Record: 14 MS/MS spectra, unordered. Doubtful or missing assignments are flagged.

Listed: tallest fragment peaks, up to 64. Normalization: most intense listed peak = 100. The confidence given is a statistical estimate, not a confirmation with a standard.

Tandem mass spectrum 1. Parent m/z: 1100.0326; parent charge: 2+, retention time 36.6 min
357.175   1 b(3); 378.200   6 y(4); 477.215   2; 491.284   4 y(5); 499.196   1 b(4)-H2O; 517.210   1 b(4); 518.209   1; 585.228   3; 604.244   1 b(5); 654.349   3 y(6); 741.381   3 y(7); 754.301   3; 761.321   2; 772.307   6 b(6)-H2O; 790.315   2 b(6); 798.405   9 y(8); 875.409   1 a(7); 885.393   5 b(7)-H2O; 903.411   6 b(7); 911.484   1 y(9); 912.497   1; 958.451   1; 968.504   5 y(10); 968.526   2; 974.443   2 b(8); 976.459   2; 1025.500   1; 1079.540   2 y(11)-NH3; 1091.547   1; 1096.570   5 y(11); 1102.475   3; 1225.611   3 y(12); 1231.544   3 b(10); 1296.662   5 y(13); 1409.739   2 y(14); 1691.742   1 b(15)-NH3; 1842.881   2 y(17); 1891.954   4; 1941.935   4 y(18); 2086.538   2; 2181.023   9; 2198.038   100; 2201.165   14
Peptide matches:
* EQVC[+57.0215]SWLAEQGLGSYLSSGK, probability 0.99

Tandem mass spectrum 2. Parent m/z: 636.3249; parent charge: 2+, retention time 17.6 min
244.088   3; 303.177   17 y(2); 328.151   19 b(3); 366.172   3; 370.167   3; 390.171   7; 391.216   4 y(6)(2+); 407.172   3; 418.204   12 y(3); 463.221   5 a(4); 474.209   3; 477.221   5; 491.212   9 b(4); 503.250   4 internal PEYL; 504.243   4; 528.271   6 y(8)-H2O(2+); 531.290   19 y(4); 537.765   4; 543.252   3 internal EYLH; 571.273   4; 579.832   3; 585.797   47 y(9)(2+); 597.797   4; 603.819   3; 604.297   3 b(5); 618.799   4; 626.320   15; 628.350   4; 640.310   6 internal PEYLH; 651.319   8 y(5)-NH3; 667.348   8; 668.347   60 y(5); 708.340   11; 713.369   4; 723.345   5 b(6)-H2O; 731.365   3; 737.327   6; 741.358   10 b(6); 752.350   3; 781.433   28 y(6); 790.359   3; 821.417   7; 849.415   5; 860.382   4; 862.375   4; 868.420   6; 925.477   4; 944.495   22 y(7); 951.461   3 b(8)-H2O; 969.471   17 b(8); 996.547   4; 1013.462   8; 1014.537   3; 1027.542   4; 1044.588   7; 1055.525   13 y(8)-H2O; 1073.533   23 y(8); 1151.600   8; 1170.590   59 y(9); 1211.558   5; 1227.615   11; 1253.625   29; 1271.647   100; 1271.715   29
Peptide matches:
* TPEYLHIDQR, probability 0.99

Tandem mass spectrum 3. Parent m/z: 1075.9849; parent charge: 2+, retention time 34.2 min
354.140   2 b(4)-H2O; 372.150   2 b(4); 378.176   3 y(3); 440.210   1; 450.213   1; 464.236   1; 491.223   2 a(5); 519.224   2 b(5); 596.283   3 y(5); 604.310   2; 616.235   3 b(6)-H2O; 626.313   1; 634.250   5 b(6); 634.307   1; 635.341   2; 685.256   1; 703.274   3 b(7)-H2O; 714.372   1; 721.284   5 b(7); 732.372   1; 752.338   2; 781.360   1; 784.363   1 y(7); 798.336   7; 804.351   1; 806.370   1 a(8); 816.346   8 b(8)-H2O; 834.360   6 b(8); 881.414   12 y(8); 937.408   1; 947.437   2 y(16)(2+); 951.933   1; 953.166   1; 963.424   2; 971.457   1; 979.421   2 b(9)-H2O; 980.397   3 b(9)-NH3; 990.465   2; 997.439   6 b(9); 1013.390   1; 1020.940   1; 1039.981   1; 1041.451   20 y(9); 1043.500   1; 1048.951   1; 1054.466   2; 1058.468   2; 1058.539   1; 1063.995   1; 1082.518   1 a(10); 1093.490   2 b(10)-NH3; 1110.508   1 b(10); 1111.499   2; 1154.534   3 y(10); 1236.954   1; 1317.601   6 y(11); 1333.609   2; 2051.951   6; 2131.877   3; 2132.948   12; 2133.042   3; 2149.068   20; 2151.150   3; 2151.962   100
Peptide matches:
* EGANFDSIYIC[+57.0215]PSTFAC[+57.0215]AK, probability 0.99

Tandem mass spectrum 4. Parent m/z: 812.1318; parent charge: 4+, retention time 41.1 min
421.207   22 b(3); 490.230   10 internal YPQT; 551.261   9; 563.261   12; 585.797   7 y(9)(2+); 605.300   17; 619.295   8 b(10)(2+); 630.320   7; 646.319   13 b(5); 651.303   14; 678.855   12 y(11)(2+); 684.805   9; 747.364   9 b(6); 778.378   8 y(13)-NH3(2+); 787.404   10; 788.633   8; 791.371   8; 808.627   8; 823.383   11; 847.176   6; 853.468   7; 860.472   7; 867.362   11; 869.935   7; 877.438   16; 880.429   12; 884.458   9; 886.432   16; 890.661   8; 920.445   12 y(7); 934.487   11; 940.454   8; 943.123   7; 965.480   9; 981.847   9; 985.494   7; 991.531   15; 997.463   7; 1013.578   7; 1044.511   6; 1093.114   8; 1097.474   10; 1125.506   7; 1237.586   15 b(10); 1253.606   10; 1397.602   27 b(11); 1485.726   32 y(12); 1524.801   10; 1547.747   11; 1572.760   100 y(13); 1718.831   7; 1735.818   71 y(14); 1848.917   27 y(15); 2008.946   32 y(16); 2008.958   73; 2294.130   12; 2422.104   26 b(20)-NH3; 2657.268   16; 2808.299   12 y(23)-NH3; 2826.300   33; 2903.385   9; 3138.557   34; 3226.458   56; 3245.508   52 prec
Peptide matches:
* EKYPQTFDDIC[+57.0215]LYSEVSHLLSHC[+57.0215]TFR, probability 0.90

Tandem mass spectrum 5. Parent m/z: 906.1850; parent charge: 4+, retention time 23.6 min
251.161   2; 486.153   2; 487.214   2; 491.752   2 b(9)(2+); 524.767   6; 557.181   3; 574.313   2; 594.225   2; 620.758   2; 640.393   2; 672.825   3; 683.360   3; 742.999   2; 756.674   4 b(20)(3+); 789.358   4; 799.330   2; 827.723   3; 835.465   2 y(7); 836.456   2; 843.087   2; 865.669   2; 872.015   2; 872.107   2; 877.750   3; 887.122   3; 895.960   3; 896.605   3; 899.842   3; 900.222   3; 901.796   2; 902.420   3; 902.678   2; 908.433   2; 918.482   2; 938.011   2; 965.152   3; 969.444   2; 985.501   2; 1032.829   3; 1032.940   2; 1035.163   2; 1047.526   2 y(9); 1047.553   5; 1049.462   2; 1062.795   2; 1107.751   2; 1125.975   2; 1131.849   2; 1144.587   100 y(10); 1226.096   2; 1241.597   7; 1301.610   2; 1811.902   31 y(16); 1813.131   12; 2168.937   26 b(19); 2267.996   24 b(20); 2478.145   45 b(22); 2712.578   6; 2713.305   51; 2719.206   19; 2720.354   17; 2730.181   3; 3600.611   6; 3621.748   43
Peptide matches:
* NLSRPDGLEDPEDSREDENVPIPPDPANQHLR, probability 0.90

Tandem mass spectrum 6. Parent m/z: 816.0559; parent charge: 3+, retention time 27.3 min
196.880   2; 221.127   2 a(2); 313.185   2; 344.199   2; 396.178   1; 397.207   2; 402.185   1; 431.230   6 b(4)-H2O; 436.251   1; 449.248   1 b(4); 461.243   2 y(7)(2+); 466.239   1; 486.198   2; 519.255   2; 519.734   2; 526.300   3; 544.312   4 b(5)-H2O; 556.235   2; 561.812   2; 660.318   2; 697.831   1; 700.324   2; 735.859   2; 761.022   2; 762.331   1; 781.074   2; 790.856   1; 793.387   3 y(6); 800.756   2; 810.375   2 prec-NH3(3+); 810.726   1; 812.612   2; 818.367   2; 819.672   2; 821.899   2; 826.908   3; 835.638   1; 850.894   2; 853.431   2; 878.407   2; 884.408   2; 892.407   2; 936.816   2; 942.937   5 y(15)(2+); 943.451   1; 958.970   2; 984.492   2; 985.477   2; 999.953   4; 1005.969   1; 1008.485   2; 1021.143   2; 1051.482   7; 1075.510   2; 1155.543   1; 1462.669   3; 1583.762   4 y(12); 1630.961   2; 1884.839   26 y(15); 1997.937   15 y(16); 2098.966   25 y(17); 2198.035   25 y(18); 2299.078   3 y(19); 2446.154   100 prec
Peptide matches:
* FTVTIGEDDREFDKENEVFR, probability 0.90

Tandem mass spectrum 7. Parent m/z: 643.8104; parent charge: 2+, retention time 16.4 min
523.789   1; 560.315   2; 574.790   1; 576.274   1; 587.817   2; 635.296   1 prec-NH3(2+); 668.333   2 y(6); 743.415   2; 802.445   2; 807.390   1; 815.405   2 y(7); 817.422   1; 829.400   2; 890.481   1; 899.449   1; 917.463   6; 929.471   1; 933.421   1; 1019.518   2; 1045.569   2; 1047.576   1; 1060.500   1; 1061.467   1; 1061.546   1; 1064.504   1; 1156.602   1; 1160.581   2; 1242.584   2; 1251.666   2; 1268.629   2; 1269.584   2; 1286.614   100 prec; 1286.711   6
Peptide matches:
* ARDEFSTFGTR, probability 0.60

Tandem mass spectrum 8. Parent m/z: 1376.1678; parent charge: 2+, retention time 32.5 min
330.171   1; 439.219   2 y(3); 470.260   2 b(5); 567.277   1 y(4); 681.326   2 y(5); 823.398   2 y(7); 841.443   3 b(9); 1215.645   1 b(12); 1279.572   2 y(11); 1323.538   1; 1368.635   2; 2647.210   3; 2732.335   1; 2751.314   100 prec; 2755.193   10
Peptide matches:
* LLGADSANVFNIQEPEETAANQEYK, probability 0.90

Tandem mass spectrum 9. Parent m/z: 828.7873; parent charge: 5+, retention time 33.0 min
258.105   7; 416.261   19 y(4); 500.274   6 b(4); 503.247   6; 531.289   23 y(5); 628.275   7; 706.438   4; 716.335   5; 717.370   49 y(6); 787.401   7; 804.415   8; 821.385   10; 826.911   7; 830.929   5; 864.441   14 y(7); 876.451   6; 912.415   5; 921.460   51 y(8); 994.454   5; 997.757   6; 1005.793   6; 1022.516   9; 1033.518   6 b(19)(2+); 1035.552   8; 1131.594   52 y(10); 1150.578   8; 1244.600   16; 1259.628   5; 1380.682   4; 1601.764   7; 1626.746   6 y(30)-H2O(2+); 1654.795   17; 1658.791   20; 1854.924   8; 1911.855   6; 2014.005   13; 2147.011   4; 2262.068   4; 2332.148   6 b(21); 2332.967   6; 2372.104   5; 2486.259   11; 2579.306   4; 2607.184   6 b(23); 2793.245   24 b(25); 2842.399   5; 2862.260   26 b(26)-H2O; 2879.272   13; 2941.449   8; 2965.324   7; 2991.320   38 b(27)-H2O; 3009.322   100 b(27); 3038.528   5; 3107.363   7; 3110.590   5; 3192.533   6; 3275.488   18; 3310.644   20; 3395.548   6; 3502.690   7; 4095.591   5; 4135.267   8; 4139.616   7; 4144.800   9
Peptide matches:
* IKEEC[+57.0215]PLEAGLHSSSNVTIHEC[+57.0215]DEGSEPLGFWDALGR, probability 0.90

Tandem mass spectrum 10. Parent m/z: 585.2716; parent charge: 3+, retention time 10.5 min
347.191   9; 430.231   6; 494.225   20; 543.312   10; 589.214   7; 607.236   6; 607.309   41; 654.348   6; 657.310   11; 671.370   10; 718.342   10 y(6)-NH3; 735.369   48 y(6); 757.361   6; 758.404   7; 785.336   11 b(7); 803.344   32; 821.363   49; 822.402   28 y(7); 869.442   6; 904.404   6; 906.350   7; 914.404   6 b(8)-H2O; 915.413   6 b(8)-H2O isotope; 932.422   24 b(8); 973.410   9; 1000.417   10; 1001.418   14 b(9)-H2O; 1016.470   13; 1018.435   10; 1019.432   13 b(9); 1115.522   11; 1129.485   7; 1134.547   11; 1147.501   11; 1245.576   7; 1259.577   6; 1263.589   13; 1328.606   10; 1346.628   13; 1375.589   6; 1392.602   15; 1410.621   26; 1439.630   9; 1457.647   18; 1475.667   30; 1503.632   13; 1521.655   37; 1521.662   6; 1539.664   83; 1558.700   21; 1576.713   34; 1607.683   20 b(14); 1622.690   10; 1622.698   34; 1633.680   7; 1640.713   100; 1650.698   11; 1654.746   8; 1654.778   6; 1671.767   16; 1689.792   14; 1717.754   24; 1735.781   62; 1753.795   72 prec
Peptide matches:
* AIEENNNFSKMAEEK, probability 0.45
* ALEENNNFSKMAEEK, probability 0.45

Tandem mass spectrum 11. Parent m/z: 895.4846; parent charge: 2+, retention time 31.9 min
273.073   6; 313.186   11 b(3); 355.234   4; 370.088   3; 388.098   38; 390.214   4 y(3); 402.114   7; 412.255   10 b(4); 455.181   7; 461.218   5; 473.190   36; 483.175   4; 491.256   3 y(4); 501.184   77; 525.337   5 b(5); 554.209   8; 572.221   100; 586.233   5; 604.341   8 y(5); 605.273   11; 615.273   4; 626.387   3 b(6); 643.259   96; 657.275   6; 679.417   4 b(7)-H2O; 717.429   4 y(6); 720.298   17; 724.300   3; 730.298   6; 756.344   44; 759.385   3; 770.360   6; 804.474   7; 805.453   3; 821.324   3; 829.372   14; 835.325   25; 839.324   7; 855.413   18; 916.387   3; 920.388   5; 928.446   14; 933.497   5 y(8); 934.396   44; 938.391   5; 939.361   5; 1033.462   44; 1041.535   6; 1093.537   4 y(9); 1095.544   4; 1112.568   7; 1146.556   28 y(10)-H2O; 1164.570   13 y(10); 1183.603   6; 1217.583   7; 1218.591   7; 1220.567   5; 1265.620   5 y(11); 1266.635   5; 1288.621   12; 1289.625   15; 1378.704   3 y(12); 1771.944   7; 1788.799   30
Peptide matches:
* AQLVLTAC[+57.0215]ESLLTSQR, probability 0.90

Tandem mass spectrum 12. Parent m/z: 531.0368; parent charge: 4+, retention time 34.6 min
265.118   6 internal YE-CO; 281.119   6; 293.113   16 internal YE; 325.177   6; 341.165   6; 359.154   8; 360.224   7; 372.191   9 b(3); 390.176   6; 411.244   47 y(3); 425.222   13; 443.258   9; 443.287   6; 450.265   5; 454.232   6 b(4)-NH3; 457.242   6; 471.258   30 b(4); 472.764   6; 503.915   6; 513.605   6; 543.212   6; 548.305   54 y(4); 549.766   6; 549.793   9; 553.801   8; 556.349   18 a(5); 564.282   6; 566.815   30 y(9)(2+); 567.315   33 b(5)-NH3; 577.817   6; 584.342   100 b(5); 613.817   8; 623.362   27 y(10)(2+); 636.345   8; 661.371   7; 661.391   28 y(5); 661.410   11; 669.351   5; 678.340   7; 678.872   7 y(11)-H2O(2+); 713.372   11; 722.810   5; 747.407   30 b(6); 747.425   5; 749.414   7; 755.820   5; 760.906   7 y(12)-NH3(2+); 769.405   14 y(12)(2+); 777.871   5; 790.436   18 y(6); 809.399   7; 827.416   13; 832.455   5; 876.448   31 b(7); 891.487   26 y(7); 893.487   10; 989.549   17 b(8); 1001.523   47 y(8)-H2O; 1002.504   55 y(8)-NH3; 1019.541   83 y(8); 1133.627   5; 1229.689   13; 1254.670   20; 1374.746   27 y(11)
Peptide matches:
* KQDVIYELIQTELHHVR, probability 0.99

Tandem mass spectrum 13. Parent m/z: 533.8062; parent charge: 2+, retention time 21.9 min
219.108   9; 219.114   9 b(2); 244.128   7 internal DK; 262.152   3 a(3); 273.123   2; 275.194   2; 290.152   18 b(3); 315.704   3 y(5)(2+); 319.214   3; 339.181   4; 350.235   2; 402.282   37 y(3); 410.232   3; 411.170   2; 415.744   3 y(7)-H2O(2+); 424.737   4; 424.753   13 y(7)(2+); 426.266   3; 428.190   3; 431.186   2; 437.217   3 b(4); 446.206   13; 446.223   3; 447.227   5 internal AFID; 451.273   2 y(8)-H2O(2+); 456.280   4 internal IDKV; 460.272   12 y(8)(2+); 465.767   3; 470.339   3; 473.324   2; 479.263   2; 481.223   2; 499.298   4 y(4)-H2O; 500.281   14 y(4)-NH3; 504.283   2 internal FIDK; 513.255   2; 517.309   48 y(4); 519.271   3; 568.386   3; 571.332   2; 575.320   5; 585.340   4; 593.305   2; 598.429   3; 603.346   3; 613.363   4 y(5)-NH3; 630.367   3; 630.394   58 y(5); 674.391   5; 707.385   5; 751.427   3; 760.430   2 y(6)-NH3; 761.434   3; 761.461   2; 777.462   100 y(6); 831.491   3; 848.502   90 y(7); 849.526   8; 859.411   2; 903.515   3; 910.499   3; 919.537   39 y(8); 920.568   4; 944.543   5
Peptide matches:
* FAAFIDKVR, probability 0.99

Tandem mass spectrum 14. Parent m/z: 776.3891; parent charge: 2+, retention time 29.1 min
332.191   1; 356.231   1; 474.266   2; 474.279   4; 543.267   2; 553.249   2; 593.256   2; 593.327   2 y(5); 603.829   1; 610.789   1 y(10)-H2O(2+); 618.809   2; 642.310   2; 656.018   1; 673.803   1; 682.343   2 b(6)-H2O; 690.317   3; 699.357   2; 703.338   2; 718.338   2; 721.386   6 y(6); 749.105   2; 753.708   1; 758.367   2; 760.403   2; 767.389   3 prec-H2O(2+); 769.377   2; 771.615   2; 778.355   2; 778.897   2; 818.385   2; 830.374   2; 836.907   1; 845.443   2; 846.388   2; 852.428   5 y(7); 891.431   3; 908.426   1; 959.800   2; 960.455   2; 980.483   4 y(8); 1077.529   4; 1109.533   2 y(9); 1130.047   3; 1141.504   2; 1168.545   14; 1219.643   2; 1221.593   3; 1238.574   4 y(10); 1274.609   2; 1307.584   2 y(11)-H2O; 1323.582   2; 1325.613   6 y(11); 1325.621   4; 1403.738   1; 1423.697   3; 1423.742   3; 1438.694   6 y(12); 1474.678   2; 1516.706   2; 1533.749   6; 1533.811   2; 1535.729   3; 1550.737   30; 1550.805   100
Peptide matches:
* LISEEQMQEFGIK, probability 0.90

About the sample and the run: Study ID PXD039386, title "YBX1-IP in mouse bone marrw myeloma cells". The sample derives from Mus musculus. Proteins interacting with YBX1 were immunoprecipitated from total lysate of mouse bone marrow myeloma cells using a YBX1 antibody and identified by mass spectrometry. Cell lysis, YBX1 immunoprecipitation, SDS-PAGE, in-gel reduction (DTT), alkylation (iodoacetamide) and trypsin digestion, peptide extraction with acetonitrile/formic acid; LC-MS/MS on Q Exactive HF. The sample: material: bone marrow myeloma cells; treatment: immunoprecipitation with anti-YBX1 antibody; extract: YBX1 immunoprecipitate, in-gel trypsin digest. The peptides result from digestion with trypsin. The mass spectrometer used was Q Exactive HF, with CID as the fragmentation method.